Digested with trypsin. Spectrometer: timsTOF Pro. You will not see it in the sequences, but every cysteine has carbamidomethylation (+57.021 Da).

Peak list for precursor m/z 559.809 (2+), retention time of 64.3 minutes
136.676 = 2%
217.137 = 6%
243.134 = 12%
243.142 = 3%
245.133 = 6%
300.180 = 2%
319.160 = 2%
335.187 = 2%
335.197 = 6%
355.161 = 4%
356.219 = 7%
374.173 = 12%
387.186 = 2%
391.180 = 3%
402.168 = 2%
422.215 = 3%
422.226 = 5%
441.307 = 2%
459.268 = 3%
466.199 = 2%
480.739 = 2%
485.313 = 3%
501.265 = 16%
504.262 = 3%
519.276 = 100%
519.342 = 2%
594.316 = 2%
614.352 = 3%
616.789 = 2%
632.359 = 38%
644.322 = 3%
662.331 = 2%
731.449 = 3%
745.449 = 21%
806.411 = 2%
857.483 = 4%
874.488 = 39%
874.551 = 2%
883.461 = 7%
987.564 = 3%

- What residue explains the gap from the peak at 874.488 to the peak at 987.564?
  The peaks are 113.076 apart, matching leucine or isoleucine (L/I) with residue mass 113.084.

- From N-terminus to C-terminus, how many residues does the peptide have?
  It contains 10 residues.

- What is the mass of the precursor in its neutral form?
  Take the m/z, subtract 1.00728, multiply what remains by 2, and you get 1117.603 Da.

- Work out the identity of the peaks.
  [(335.20, "y3 +STK"), (422.23, "y4 +S"), (519.28, "y5 +P"), (632.36, "y6 +I"), (745.45, "y7 +I"), (874.49, "y8 +E"), (987.56, "y9 +L"), (245.13, "b2 +ML"), (374.17, "b3 +E"), (501.27, "y5-18"), (614.35, "y6-18"), (217.14, "a2"), (243.13, "internal LE"), (356.22, "internal LEI")]

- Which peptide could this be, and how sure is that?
  MLEIIPSSTK
Estimated probability: 0.99